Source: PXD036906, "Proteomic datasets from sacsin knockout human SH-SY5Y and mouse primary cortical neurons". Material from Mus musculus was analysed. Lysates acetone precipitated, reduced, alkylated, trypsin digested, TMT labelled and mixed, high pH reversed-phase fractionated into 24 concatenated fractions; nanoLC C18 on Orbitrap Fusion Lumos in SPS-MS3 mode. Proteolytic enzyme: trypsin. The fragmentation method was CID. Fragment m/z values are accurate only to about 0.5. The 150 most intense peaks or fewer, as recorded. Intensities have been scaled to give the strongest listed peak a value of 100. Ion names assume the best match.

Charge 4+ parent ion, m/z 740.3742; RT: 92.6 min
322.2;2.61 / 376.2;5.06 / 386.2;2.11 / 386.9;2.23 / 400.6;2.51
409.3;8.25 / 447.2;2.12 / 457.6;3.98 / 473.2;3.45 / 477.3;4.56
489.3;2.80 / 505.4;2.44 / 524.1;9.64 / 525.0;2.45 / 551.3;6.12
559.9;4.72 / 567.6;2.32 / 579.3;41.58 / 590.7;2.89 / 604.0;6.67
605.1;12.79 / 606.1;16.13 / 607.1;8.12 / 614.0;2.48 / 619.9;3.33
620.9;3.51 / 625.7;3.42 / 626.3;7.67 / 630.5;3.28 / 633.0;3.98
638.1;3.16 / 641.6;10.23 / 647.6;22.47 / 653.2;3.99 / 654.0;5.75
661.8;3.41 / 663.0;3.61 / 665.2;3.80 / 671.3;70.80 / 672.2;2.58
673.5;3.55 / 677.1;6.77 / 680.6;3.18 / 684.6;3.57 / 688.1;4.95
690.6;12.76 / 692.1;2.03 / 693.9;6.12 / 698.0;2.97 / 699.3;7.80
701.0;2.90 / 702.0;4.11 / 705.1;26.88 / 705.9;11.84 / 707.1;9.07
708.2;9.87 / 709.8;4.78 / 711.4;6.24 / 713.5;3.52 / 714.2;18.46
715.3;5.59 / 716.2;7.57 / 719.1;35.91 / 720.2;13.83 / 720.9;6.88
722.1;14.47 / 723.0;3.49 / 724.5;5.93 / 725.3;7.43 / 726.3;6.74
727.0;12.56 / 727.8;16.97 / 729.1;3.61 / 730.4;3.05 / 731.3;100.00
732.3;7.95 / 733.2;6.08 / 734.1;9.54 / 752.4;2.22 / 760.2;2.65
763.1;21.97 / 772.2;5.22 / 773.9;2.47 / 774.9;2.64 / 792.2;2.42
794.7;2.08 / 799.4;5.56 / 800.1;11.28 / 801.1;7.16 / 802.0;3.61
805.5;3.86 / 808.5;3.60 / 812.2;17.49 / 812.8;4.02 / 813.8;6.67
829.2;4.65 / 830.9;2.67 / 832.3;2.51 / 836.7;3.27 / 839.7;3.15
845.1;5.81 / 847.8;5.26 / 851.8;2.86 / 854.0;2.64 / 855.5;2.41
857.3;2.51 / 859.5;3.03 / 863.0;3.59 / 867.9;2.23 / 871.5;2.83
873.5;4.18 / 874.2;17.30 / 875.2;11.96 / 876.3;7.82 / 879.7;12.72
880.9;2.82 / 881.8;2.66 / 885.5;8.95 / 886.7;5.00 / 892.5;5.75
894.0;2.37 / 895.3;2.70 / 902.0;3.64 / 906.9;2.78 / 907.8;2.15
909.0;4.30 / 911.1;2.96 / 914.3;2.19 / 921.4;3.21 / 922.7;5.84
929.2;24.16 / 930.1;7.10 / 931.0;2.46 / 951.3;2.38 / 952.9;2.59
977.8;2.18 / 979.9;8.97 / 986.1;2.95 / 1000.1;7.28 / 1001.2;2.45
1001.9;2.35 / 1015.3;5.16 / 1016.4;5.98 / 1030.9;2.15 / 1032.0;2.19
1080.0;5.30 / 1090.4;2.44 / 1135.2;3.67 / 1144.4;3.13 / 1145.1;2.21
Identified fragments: 524.1 is y4, 929.2 is y7, 579.3 is b6^2+, 979.9 is b14^2+, 671.3 is b4 or y5, 525.0 is y4 iso1, 930.1 is y7 iso1
Best match: [TMT6plex]-QLISEK[TMT6plex]PSQEDGSTAEEFDSFR (prob. 99%)
Molecular formula: C122[13C]8H202N30[15N]2O46; Mass error: +0.6 ppm; Bonds covered: 4 of 21; From protein: Guided entry of tail-anchored proteins factor CAMLG (Camlg, P49070); Residues: 166-187; Precursor neutral mass: 2957.468 Da; Order taken from the database: Q1-K6, P7-T14, E16-F18, D19-R22